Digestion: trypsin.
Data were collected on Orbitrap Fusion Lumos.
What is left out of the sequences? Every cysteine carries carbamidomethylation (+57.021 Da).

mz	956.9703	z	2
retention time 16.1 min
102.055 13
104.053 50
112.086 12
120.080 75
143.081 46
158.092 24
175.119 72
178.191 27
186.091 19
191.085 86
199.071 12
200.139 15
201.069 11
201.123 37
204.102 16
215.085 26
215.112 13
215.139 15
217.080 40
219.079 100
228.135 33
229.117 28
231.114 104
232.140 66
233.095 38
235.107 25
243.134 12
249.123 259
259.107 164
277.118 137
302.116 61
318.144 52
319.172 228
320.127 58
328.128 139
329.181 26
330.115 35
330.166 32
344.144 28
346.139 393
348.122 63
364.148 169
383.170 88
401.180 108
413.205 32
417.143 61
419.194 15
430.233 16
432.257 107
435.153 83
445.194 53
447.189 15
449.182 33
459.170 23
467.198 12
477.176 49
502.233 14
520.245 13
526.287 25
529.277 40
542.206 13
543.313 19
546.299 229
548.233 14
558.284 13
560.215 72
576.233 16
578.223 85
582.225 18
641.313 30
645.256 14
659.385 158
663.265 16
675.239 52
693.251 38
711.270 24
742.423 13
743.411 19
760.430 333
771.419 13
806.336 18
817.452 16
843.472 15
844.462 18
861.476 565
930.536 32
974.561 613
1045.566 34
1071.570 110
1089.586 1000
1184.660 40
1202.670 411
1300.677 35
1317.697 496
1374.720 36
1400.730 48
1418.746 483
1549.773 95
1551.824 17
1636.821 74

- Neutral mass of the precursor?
  Mass (neutral) 1911.926 Da, computed as (m/z − 1.00728) × 2.

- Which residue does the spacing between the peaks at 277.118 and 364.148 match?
  A difference of 87.030 is observed; it matches serine (S), residue mass 87.032.

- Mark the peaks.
  175.119 is y1; 232.140 is y2; 319.172 is y3; 432.257 is y4; 546.299 is y5; 659.385 is y6; 760.430 is y7; 861.476 is y8; 974.561 is y9; 1089.586 is y10; 1202.670 is y11; 1317.697 is y12; 1418.746 is y13; 1549.773 is y14; 1636.821 is y15; 277.118 is b2; 364.148 is b3; 711.270 is b6; 158.092 is y1-NH3; 215.112 is y2-NH3; 529.277 is y5-NH3; 742.423 is y7-H2O; 843.472 is y8-H2O; 1071.570 is y10-H2O; 1184.660 is y11-H2O; 1300.677 is y12-NH3; 1400.730 is y13-H2O; 259.107 is b2-H2O; 346.139 is b3-H2O; 477.176 is b4-H2O; 578.223 is b5-H2O; 693.251 is b6-H2O; 806.336 is b7-H2O; 102.055 is a1; 249.123 is a2; 191.085 is int(SM-CO); 199.071 is int(TD-H2O); 200.139 is int(LN-CO); 201.069 is int(SM-H2O); 201.123 is int(IS); 215.085 is int(MT-H2O); 215.139 is int(LT); 217.080 is int(TD); 219.079 is int(SM); 228.135 is int(LN); 229.117 is int(DI); 233.095 is int(MT); 235.107 is int(FS); 302.116 is int(SMT-H2O); 320.127 is int(SMT); 329.181 is int(TLN); 330.166 is int(TDI); 344.144 is int(DID); 348.122 is int(MTD); 435.153 is int(SMTD); 445.194 is int(TDID); 467.198 is int(FSMT); 104.053 is immonium M; 112.086 is immonium R-NH3; 120.080 is immonium F

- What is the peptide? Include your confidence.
  - EFSMTDIDLTTLNISGR, probability 0.99

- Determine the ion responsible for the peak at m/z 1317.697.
  m/z 1317.697: y12, the last 12 residues (DIDLTTLNISGR), charge 1+.

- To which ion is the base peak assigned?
  That's y10 at m/z 1089.586, in other words the last 10 residues (DLTTLNISGR), charge 1+.

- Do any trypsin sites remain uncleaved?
  None.

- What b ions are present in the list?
  b2, b3 and b6.